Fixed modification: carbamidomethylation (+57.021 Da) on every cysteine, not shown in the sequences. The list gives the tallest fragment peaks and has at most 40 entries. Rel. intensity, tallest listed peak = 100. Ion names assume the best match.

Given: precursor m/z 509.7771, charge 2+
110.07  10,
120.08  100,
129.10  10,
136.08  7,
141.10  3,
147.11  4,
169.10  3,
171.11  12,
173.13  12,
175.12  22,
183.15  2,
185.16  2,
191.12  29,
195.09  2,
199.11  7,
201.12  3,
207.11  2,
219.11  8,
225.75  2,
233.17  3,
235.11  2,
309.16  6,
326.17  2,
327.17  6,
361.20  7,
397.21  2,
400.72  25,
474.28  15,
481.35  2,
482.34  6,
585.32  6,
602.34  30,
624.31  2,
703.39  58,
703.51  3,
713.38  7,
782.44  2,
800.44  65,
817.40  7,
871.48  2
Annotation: 120.08 -> immonium F; 141.10 -> int(AP-CO); 169.10 -> int(AP); 171.11 -> int(PT-CO); 175.12 -> y(1); 191.12 -> a(2); 199.11 -> int(PT); 219.11 -> b(2); 309.16 -> int(PTQ-H2O); 327.17 -> int(PTQ); 361.20 -> y(2); 400.72 -> y(6)^2; 474.28 -> y(3); 602.34 -> y(4); 703.39 -> y(5); 800.44 -> y(6); 871.48 -> y(7)
What it could be:
1) FAPTQIWR (0.99)
Modified residues: none | Molecular formula: C49H71N13O11 | Mass error: +0.0 ppm | Intensity explained: 80% | Bonds covered: 7 of 7 | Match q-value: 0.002 | Protein match: Large ribosomal subunit protein uL4 C-terminal domain-containing protein (A0A3Q7IMU3) | Measured neutral mass: 1017.540 Da | Residues whose order the peaks leave open: none

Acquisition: This sample is of Solanum lycopersicum origin. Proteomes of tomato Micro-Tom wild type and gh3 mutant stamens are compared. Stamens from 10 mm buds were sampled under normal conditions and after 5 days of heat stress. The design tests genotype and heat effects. Stamens ground, lysed in SDT buffer, FASP tryptic digestion, nano-UPLC coupled to Q Exactive Plus orbitrap mass spectrometer. The sample: strain: Micro-Tom; material: stamens from 10 mm floral buds. Proteins were subjected to digestion with trypsin.